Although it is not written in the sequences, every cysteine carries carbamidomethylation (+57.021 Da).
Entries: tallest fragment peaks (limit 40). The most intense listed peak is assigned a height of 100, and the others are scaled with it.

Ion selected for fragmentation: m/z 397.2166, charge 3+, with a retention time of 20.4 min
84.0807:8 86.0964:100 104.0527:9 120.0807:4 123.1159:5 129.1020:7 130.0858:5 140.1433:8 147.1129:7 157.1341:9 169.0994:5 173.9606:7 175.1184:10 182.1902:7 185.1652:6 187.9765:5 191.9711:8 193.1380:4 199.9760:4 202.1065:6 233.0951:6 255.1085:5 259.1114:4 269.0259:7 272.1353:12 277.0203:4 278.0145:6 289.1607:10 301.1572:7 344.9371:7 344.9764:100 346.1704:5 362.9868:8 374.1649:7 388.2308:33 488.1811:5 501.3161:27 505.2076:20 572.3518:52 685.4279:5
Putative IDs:
* MTSNALALVNR | confident, 99%
PTMs: none
Formula: C49H88N16O16S
Bonds covered: 7 of 10
Ion assignments:
175.1184: y1
289.1607: y2
388.2308: y3
501.3161: y4
572.3518: y5
685.4279: y6
233.0951: b2
505.2076: b5
272.1353: y2-NH3
488.1811: b5-NH3
374.1649: int TSNA
86.0964: L/I immonium
104.0527: M immonium

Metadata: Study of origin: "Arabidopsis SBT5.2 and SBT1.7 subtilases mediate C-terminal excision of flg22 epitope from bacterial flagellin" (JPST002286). Cleaved with trypsin. The peptide ions were fragmented by HCD; the mass spectrometer was Q Exactive.